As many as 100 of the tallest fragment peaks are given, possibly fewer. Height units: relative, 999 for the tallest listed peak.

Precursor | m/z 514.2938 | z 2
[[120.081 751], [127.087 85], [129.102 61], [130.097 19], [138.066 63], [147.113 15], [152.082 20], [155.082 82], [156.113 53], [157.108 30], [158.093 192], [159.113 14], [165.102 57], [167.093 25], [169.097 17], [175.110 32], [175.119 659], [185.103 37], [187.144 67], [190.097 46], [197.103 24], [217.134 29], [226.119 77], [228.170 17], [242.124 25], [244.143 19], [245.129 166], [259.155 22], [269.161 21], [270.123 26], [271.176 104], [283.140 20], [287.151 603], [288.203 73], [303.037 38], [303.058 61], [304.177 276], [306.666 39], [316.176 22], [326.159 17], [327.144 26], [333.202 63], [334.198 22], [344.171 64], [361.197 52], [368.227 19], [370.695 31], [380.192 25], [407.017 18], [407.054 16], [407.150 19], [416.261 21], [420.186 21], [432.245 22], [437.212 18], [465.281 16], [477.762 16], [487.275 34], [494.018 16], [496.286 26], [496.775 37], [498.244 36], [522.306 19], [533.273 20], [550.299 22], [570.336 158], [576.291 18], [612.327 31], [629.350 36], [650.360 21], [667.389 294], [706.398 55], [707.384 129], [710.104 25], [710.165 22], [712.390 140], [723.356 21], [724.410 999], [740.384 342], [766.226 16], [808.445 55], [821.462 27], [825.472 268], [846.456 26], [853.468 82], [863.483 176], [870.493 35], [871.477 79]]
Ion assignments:
y1 +R	175.119
y2 +L	288.203
y3 +Q	416.261
y5 +GP	570.336
y6 +P	667.389
y6^2+	334.198
y7 +G	724.410
b2 +FR	304.177
b3 +G	361.197
b6 +PGP	612.327
b6^2+	306.666
b7 +Q	740.384
b7^2+	370.695
b8 +L	853.468
y1-H2O	157.108
y1-NH3	158.093
y2-NH3	271.176
y4-NH3	496.286
y6-NH3	650.360
y7-NH3	707.384
y8-NH3	863.483
y8-NH3^2+	432.245
b2-NH3	287.151
b3-NH3	344.171
b5-NH3	498.244
b7-NH3	723.356
a3	333.202
a7	712.390
a8	825.472
internal GP-CO	127.087
internal GP	155.082
internal PQ	226.119
internal GPQ	283.140
internal PGPQ	380.192
F immonium	120.081
Leading candidate: FRGPGPQLR [99%]
Modified residues: none
Calculated mass: 1026.5723 Da
Bond coverage: 6 of 8
Source protein: Chromogranin-A (CHGA, P10645)
Position in protein: 383-391
Species: Homo sapiens
Neutral mass: 1026.573 Da
Residues the ladder does not order: F1-R2, G5-P6

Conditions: Sample origin: Homo sapiens. The proteins were cleaved with trypsin. Tandem mass spectra were obtained on Q Exactive HF by means of HCD fragmentation.